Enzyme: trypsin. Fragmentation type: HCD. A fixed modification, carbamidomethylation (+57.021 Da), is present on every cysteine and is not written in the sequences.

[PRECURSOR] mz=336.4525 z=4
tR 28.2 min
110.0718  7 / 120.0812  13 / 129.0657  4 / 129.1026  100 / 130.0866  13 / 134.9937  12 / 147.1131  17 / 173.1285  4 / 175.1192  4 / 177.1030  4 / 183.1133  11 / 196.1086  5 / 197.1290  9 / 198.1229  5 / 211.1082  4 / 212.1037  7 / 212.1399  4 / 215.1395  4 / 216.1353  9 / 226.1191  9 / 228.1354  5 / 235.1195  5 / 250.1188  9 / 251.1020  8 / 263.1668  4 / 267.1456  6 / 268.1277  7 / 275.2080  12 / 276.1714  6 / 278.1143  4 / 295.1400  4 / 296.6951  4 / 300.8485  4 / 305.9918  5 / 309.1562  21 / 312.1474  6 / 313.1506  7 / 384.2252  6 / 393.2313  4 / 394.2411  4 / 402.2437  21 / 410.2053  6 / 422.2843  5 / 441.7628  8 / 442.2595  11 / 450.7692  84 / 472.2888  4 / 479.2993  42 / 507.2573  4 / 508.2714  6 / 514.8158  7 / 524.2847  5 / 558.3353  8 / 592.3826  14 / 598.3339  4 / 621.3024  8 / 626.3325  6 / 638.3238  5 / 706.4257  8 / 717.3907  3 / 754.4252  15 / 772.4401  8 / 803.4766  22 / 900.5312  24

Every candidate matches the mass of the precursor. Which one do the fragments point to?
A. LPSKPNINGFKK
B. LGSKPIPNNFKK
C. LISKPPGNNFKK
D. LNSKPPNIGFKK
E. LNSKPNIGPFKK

LNSKPPNIGFKK, choice D.

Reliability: near certain, 99%
Ions assigned: imm. F 120.0812 | y1-H2O 129.1026 | y1-NH3 130.0866 | y1 147.1131 | int SK-H2O 198.1229 | b2-NH3 211.1082 | int PN 212.1037 | int SK 216.1353 | b2 228.1354 | y2 275.2080 | int FK 276.1714 | y5^2 296.6951 | y8^3 300.8485 | int PPN 309.1562 | y7^2 402.2437 | y8-NH3^2 442.2595 | y8^2 450.7692 | y4 479.2993 | y9^2 514.8158 | y10^2 558.3353 | y5 592.3826 | int PPNIGF 626.3325 | y6 706.4257 | y7 803.4766 | y8 900.5312